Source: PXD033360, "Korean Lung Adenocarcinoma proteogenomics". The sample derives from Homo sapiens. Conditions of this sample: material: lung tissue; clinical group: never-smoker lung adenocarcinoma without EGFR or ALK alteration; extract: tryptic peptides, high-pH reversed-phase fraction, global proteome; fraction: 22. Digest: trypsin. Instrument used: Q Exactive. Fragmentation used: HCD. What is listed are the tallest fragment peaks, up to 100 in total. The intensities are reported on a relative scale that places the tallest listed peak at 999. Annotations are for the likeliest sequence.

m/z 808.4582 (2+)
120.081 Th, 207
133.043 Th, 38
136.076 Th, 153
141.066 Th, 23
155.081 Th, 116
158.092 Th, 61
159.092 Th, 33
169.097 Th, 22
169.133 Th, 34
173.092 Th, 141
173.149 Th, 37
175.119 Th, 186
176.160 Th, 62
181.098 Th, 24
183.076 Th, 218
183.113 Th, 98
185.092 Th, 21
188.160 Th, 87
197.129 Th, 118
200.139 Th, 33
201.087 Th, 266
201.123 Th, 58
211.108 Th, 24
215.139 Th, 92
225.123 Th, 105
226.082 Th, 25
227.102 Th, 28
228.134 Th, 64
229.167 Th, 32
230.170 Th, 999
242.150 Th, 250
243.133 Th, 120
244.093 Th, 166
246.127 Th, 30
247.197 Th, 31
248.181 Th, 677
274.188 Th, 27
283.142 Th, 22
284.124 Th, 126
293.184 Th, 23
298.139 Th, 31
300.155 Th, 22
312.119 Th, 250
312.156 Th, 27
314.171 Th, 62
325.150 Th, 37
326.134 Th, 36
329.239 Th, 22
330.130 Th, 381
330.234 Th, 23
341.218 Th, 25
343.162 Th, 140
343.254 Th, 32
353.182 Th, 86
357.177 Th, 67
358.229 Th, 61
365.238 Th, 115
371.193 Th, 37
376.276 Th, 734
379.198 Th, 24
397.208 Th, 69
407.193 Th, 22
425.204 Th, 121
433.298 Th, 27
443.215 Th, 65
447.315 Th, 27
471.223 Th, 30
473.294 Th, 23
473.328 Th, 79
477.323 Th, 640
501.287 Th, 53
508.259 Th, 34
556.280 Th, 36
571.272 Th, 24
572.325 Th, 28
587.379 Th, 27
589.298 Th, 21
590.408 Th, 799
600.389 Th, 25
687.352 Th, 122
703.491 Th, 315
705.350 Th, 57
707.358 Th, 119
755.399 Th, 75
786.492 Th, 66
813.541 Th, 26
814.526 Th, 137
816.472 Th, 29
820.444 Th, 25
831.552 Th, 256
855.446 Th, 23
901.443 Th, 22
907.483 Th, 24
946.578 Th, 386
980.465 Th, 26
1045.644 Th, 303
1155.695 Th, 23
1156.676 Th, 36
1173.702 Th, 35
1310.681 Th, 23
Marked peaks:
ion	m/z
y1 +K(+229.16)	376.276
y2 +T	477.323
y3 +L	590.408
y4 +I	703.491
y5 +Q	831.552
y6 +D	946.578
y7 +V	1045.644
y8 +Q	1173.702
b2 +EA	201.087
b3 +E	330.130
b4 +L	443.215
b5 +Q	571.272
y5-H2O	813.541
y5-NH3	814.526
y8-H2O	1155.695
y8-NH3	1156.676
b2-H2O	183.076
b3-H2O	312.119
b4-H2O	425.204
a2	173.092
LT-H2O internal	197.129
QV-CO internal	200.139
LT internal	215.139
EL-H2O internal	225.123
QV internal	228.134
LQ internal	242.150
EL internal	243.133
DQ internal	244.093
AEL internal	314.171
LQV internal	341.218
QVD internal	343.162
ELQ-H2O internal	353.182
DQI internal	357.177
ELQ internal	371.193
QVDQ internal	471.223
intact tag	230.170
Possible identities:
* EAELQVDQILTK(+229.16) - 0.99
Modified residues: a TMT 6/10/11-plex tag on K12; Elemental formula: C68[13C]4H123N16[15N]O24; Precursor error: -0.8 ppm; Backbone bonds with an ion: 10 of 11; Protein: Laminin subunit alpha-3 (LAMA3, Q16787); Taxon: Homo sapiens; Neutral mass: 1614.902 Da